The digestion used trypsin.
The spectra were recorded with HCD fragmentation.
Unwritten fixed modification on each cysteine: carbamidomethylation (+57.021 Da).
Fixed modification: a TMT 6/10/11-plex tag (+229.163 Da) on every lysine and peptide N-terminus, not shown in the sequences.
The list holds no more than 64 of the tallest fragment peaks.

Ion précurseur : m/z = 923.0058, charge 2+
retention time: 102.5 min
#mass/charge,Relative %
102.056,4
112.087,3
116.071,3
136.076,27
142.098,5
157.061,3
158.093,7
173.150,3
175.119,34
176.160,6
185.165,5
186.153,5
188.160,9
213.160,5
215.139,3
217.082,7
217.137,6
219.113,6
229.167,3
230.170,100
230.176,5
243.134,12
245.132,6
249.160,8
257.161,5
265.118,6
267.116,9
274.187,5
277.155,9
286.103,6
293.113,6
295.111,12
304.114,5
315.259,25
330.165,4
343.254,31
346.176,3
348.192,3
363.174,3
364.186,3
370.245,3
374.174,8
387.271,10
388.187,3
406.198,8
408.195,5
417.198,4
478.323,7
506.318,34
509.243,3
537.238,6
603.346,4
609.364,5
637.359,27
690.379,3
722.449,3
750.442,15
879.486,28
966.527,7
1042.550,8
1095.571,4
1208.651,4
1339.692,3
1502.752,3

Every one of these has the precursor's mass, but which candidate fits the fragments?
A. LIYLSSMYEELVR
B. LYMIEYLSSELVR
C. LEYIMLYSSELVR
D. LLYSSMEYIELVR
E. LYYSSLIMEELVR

Answer: B

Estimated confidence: confident, 99%
Interpreted peaks:
ion	m/z
y1	175.12
y2	274.19
y3	387.27
y5	603.35
y6	690.38
y8	966.53
y9	1095.57
y10	1208.65
y11	1339.69
y12	1502.75
b1	343.25
b2	506.32
b3	637.36
b4	750.44
b5	879.49
b6	1042.55
y1-17	158.09
y2-17	257.16
y3-17	370.25
a1	315.26
a2	478.32
a3	609.36
a4	722.45
int LV-28	185.17
int LV	213.16
int IE-28	215.14
int SE	217.08
int MI-28	217.14
int IE	243.13
int MI	245.13
int YL-28	249.16
int EY-28	265.12
int YM-28	267.12
int YL	277.16
int SSE-18	286.10
int EY	293.11
int YM	295.11
int SSE	304.11
int SEL	330.17
int YLS-18	346.18
int YLS	364.19
int MIE	374.17
int IEY-18	388.19
int IEY	406.20
int YMI	408.20
int LSSE	417.20
int YMIE	537.24
immonium E	102.06
immonium R-17	112.09
immonium Y	136.08
intact tag	230.17